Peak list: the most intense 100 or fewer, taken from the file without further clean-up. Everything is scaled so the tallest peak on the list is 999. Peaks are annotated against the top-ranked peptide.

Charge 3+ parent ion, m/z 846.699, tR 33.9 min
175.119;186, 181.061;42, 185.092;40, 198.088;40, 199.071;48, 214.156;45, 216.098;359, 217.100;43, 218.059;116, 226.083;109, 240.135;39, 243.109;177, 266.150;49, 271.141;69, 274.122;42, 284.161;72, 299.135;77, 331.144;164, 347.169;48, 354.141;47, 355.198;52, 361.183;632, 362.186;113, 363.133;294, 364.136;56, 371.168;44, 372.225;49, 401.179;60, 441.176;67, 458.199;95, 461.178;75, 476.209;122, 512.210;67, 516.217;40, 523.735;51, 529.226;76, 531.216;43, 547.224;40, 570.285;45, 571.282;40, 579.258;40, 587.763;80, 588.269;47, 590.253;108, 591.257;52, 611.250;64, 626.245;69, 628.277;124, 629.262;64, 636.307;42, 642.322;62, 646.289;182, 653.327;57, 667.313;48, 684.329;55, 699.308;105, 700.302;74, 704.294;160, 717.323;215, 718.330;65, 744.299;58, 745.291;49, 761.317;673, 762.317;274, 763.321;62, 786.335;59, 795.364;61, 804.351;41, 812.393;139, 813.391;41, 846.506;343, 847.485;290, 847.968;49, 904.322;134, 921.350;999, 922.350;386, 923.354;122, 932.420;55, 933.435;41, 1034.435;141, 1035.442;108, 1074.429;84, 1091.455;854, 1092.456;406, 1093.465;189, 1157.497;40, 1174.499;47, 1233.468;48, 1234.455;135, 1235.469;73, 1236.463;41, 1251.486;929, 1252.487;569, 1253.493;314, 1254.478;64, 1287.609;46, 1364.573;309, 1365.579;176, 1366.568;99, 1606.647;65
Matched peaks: 175.119 = y1 +R; 361.183 = y3 +GE; 476.209 = y4 +D; 590.253 = y5 +N; 704.294 = y6 +N; 761.317 = y7 +G; 921.350 = y8 +C[Carbamidomethyl]; 461.178 = y8^2; 1034.435 = y9 +L; 1091.455 = y10 +G; 1251.486 = y11 +C[Carbamidomethyl]; 626.245 = y11^2; 1364.573 = y12 +L; 216.098 = b2 +TN; 363.133 = b3 +M[Oxidation]; 547.224 = b5 +PS; 646.289 = b6 +V; 717.323 = b7 +A; 804.351 = b8 +S; 932.420 = b9 +Q; 1287.609 = b12 +NQL; 458.199 = y4-18; 744.299 = y7-17; 904.322 = y8-17; 1074.429 = y10-17; 1233.468 = y11-18; 1234.455 = y11-17; 198.088 = b2-18; 199.071 = b2-17; 299.135 = b3-64; 628.277 = b6-18; 629.262 = b6-17; 653.327 = b7-64; 699.308 = b7-18; 700.302 = b7-17; 1157.497 = b11-17; 185.092 = internal PS; 218.059 = internal C[Carbamidomethyl]G; 243.109 = internal QN; 266.150 = internal PSV-18; 274.122 = internal LC[Carbamidomethyl]; 284.161 = internal PSV; 331.144 = internal LC[Carbamidomethyl]G; 355.198 = internal PSVA; 371.168 = internal QNQ; 401.179 = internal ASQN; 570.285 = internal PSVASQ; 217.100 = b2 isotope; 362.186 = y3 isotope; 364.136 = b3 isotope; 591.257 = y5 isotope; 718.330 = b7 isotope; 762.317 = y7 isotope; 763.321 = y7 2nd isotope; 922.350 = y8 isotope; 923.354 = y8 2nd isotope; 1035.442 = y9 isotope; 1092.456 = y10 isotope; 1093.465 = y10 2nd isotope; 1235.469 = y11-17 isotope; 1236.463 = y11-17 2nd isotope; 1252.487 = y11 isotope; 1253.493 = y11 2nd isotope; 1365.579 = y12 isotope
Putative peptide: TNM[Oxidation]PSVASQNQLC[Carbamidomethyl]GLC[Carbamidomethyl]GNNDGER [confident]
Modifications: oxidation on M3, carbamidomethylation on C13 and carbamidomethylation on C16; Formula: C97H160N34O40S3; Calculated mass: 2537.0693 Da; Cleavages seen: 18 of 22; Neutral mass: 2537.075 Da

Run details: Peptides were generated by digestion with trypsin. Fragmentation method: HCD.